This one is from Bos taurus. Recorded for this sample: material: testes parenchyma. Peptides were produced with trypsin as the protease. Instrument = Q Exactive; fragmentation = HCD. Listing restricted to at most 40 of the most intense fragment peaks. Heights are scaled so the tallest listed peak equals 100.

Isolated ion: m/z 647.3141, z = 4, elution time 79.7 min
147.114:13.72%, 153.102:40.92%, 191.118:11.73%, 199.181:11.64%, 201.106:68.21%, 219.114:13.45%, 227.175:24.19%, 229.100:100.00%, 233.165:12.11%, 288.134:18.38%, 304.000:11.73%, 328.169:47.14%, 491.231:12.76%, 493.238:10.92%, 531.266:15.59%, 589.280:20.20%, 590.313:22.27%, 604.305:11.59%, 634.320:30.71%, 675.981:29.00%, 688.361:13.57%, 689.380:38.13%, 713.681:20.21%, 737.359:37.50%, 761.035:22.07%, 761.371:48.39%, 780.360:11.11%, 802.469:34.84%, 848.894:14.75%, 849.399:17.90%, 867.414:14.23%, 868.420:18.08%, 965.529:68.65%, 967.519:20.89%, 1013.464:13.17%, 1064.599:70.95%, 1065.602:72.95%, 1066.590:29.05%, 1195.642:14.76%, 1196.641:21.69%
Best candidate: GTFAALSELHC(cam)DK(cm)LHVDPENFK, 0.35
Neutral mass: 2585.227 Da
Annotated peaks:
- 147.114: y1
- 288.134: b3-H2O
- 493.238: y8++
- 634.320: y5
- 675.981: y16+++
- 713.681: y17+++
- 737.359: y18+++
- 761.035: y19+++
- 761.371: y19+++ isotope
- 780.360: y12++
- 848.894: y13++
- 849.399: y13++ isotope
- 1013.464: y16++